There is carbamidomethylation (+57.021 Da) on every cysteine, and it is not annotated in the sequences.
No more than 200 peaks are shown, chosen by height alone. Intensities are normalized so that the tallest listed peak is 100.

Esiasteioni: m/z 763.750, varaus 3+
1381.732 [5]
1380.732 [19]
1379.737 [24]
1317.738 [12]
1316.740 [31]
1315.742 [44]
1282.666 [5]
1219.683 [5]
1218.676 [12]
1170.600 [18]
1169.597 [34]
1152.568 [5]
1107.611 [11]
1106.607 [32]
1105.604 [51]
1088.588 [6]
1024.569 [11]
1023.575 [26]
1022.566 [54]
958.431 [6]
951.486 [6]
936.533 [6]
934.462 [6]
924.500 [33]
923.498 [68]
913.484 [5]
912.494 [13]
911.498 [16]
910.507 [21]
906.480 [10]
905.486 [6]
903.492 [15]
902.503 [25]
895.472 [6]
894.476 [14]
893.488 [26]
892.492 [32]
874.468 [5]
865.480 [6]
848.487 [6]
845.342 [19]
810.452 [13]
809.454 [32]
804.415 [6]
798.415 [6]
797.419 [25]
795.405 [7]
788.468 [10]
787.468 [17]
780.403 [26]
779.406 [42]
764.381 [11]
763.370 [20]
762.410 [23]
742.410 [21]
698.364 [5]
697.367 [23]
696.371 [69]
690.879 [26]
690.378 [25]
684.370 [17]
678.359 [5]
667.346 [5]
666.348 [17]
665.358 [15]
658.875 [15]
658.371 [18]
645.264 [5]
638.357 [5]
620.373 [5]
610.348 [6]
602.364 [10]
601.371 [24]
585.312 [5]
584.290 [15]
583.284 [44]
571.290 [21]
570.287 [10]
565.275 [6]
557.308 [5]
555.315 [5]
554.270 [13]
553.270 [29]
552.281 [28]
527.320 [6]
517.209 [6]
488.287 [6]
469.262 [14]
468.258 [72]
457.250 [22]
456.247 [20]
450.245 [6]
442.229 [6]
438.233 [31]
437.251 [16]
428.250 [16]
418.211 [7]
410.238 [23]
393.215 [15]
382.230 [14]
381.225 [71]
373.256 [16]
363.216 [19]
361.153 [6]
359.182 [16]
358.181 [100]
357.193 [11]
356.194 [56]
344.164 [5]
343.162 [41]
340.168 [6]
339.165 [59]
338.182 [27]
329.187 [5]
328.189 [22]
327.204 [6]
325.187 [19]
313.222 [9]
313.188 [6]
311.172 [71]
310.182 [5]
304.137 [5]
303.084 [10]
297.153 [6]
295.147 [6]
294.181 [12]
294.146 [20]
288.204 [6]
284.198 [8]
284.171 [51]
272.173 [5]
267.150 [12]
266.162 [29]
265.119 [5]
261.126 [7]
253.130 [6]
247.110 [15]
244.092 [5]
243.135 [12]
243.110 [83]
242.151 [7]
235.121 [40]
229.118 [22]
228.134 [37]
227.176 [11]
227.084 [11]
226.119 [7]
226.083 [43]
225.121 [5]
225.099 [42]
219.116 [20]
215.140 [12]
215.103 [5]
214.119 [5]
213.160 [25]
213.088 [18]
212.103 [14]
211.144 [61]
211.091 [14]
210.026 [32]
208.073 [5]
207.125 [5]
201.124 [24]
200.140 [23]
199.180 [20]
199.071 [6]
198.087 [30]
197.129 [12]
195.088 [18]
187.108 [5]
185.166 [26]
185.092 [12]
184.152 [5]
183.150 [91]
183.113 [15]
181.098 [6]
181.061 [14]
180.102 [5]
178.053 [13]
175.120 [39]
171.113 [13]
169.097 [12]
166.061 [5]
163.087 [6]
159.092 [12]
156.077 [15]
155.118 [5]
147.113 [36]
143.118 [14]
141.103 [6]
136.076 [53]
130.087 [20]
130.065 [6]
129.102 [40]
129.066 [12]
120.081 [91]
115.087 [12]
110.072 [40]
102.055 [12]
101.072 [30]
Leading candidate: QNIVDLGGLPIM(ox)VNILDSPHK
Chance of being right: 0.99
Lower-ranked matches: none
Modified residues: oxidation on M12
Protein: Outer dynein arm-docking complex subunit 2 (ODAD2, Q5T2S8)
Location: 529-549
Species: Homo sapiens
Ions assigned:
101.072  a1
110.072  Imm-H
129.102  y1-H2O
130.087  y1-NH3
143.118  int LG-CO
147.113  y1
171.113  int LG
183.150  int LP-CO
184.152  int LP-CO+i
185.092  int SP
185.166  int IV-CO
187.108  int VD-CO
199.180  int IL-CO
200.140  int NI-CO
201.124  int DL-CO
207.125  int PH-CO
211.144  int LP
213.160  int IV
214.119  int VN
215.103  int VD
219.116  int M(ox)V-CO
225.099  b2-H2O
226.083  b2-NH3
226.119  y4-NH3²⁺
227.084  b2-NH3+i
227.176  int IL
228.134  int NI
229.118  int DL
235.121  int PH
243.110  b2
247.110  int M(ox)V
261.126  int IM(ox)
266.162  y2-H2O
267.150  y2-NH3
284.171  y2
325.187  int GGLP
327.204  int NIV
328.189  int IVD
338.182  b3-H2O
339.165  b3-NH3
340.168  b3-NH3+i
343.162  int DLGG
344.164  int DLGG+i
356.194  b3
358.181  int PIM(ox)
359.182  int PIM(ox)+i
361.153  int M(ox)VN
363.216  y3-H2O
381.225  y3
382.230  y3+i
437.251  b4-H2O
438.233  b4-NH3
442.229  int NIVD
450.245  y4-H2O
456.247  int NILD
457.250  int PIM(ox)V
468.258  y4
469.262  y4+i
552.281  b5-H2O
553.270  b5-NH3
554.270  b5-NH3+i
565.275  y5-H2O
570.287  b5
571.290  int PIM(ox)VN
583.284  y5
584.290  y5+i
658.371  y12-CH4SO²⁺
658.875  y12-CH4SO²⁺+i
665.358  b6-H2O
666.348  b6-NH3
667.346  b6-NH3+i
678.359  y6-H2O
690.378  y12²⁺
690.879  y12²⁺+i
696.371  y6
779.406  b8-H2O
780.403  b8-H2O+i
797.419  b8
809.454  y7
810.452  y7+i
892.492  b9-H2O
893.488  b9-H2O+i
905.486  y8-H2O
906.480  y8-NH3
910.507  b9
923.498  y8
924.500  y8+i
1022.566  y9
1023.575  y9+i
1105.604  y10-CH4SO
1106.607  y10-CH4SO+i
1107.611  y10-CH4SO+2i
1152.568  y10-NH3
1169.597  y10
1170.600  y10+i
1315.742  y12-CH4SO
1316.740  y12-CH4SO+i
1317.738  y12-CH4SO+2i
1379.737  y12
1380.732  y12+i
1381.732  y12+2i

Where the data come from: The sample was prepared from Homo sapiens. Recorded for this sample: material: ejaculated spermatozoa. The proteins were cleaved with trypsin. Peptide fragmentation: HCD.